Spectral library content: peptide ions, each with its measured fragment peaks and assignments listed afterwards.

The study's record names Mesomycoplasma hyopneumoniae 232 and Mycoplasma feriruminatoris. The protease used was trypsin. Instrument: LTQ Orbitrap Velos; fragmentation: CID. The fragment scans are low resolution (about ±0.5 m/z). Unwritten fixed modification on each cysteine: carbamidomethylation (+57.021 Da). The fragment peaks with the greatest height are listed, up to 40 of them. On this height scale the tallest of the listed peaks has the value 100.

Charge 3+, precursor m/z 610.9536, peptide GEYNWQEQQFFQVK
	278.14: 10
	374.28: 13 y3
	389.95: 11
	398.96: 9 y6++
	445.84: 11
	454.08: 18
	462.90: 15 y7++
	464.22: 21 b4
	509.64: 19
	510.37: 11
	518.51: 26 b8++ or y8-H2O++
	521.36: 66 y4
	522.37: 14 y4 M+1
	527.52: 39 y8++
	565.07: 17
	573.64: 20
	574.43: 13
	582.54: 96 b9++
	583.46: 17
	633.32: 23 b5-NH3
	650.31: 40 b5
	651.34: 11 b5 M+1
	656.08: 18 b10++
	667.15: 10
	668.46: 85 y5
	669.44: 30 y5 M+1
	675.81: 12
	684.60: 100 y10++
	685.51: 14
	741.65: 20 y11++
	761.33: 19 b6-NH3
	778.44: 22 b6 or y6-H2O
	779.57: 18
	793.64: 10 b12++
	796.55: 42 y6
	797.51: 17 y6 M+1
	815.12: 10
	823.11: 30 y12++
	843.06: 22 b13++
	907.39: 11 b7
Match confidence: 0.99

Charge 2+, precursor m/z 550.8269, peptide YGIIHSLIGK
	204.07: 13 y2 or b2-NH3
	221.04: 15 b2
	289.17: 7
	317.30: 9 y3
	327.74: 14 y6++
	334.18: 38 b3
	335.17: 5
	369.38: 4
	384.41: 18 y7++
	419.33: 7 a4
	426.32: 5
	430.48: 6 y4
	440.94: 30 y8++
	451.18: 5
	469.44: 61 y9++
	471.56: 4
	508.45: 5
	517.39: 46 y5
	518.30: 13 y5 M+1
	519.22: 4
	564.51: 4
	584.44: 17 b5
	636.44: 19 y6-H2O
	653.56: 5
	654.49: 100 y6
	655.44: 28 y6 M+1
	749.51: 6 y7-H2O
	766.50: 7 b7-H2O
	767.54: 69 y7
	768.57: 30 y7 M+1
	784.48: 8 b7
	785.56: 5
	869.62: 6 a8
	879.60: 9 b8-H2O
	880.64: 12 y8
	897.54: 25 b8
	898.61: 12 b8 M+1
	937.71: 6 y9
	954.58: 7 b9
	955.64: 5 b9 M+1
Match confidence: 0.99

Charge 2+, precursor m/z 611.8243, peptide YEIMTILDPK
	202.06: 8
	244.14: 28 y2
	265.09: 28 a2
	293.09: 56 b2
	356.08: 11
	359.19: 15 y3
	406.20: 19 b3
	472.27: 16 y4
	480.28: 6
	498.34: 11
	537.26: 8 b4
	566.35: 6
	585.48: 16 y5
	620.37: 5 b5-H2O
	649.45: 8
	650.42: 11
	686.42: 49 y6
	687.41: 14 y6 M+1
	733.33: 11 b6-H2O
	734.37: 7
	735.45: 6
	736.49: 8
	737.50: 7
	751.40: 10 b6
	781.42: 10
	806.49: 6
	807.47: 8
	808.46: 7
	817.48: 65 y7
	818.47: 15 y7 M+1
	846.48: 12 b7-H2O
	864.48: 11 b7
	865.46: 5 b7 M+1
	880.48: 11
	881.48: 9
	930.57: 100 y8
	931.53: 29 y8 M+1
	961.64: 9
	979.50: 20 b8
	980.57: 7 b8 M+1
Match confidence: 0.99

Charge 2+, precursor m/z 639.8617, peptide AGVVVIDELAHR
	228.07: 15 b3
	256.21: 3
	282.18: 6
	299.17: 14 a4
	312.17: 10 y2
	327.18: 26 b4
	328.29: 3
	381.15: 7
	383.23: 21 y3
	398.30: 12 a5
	412.34: 3
	426.29: 18 b5
	427.33: 9
	440.40: 6
	468.29: 4
	476.95: 15 y8++
	494.47: 4
	496.35: 17 y4
	497.31: 3 y4 M+1
	511.39: 4 a6
	526.51: 45 y9++
	539.37: 8 b6
	576.09: 11 y10++
	604.55: 6 y11++
	607.34: 7 y5-H2O
	608.38: 3
	654.44: 3 b7
	740.40: 73 y6
	741.37: 23 y6 M+1
	783.45: 3 b8
	835.54: 4 y7-H2O
	853.50: 100 y7
	854.46: 34 y7 M+1
	896.50: 4 b9
	952.52: 58 y8
	953.54: 22 y8 M+1
	967.59: 3 b10
	1051.61: 10 y9
	1052.68: 5 y9 M+1
	1104.64: 5 b11
Match confidence: 0.99

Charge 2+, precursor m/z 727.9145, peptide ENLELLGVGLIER
	304.16: 3 y2
	339.27: 6 b3-H2O
	357.27: 3 b3
	417.27: 7 y3
	468.22: 11 b4-H2O
	469.26: 6
	530.37: 12 y4
	531.41: 3 y4 M+1
	581.36: 20 b5-H2O
	582.36: 9
	583.37: 4
	587.39: 78 y5
	588.38: 18 y5 M+1
	599.30: 9 b5
	667.43: 3
	684.50: 3 a6
	686.46: 18 y6
	687.49: 5 y6 M+1
	694.42: 15 b6-H2O
	695.41: 21 b6-NH3
	696.45: 4 b6-NH3 M+1
	743.50: 100 y7
	744.47: 30 y7 M+1
	751.37: 8 b7-H2O
	752.43: 6
	769.46: 3 b7
	850.47: 5 b8-H2O
	851.53: 13 b8-NH3
	852.58: 3 b8-NH3 M+1
	856.60: 37 y8
	857.57: 13 y8 M+1
	868.51: 18 b8
	869.48: 5 b8 M+1
	925.49: 4 b9
	969.68: 17 y9
	970.70: 9 y9 M+1
	1038.66: 3 b10
	1098.71: 7 y10
	1099.73: 4 y10 M+1
	1151.64: 3 b11
Match confidence: 0.99